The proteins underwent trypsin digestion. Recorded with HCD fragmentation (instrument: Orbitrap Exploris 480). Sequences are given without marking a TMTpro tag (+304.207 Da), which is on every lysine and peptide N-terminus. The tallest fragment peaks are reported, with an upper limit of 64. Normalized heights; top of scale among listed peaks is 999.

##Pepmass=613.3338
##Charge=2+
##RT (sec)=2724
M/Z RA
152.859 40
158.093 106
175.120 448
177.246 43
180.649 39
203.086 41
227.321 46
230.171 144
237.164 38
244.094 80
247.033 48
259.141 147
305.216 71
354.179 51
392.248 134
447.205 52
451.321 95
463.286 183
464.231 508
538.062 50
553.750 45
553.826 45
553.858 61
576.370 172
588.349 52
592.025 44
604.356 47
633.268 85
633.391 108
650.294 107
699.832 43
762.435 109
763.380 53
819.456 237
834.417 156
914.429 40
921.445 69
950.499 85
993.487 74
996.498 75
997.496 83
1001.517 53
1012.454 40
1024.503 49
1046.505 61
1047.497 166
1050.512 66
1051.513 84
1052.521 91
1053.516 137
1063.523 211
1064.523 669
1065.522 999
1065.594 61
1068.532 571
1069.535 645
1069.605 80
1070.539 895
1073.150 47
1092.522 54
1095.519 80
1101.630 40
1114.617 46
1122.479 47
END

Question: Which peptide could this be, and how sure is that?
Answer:
- SAIGEGMTR, 99%

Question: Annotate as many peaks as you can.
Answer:
  464.231 y4
  175.120 y1
  819.456 b6
  463.286 b2
  576.370 b3
  834.417 y8
  259.141 y2-17
  392.248 b1
  762.435 b5
  633.391 b4
  650.294 y6
  158.093 y1-17
  950.499 b7
  633.268 y6-17
  244.094 GEG internal
  305.216 cleaved tag
  763.380 y7
  447.205 y4-17

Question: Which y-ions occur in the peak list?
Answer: y1, y4, y6, y7 and y8.

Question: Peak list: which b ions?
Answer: b1, b2, b3, b4, b5, b6 and b7.

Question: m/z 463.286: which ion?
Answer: m/z 463.286 represents b2, namely the first 2 residues (SA), charge 1+.

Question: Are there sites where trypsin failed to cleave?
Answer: Missed cleavages: none.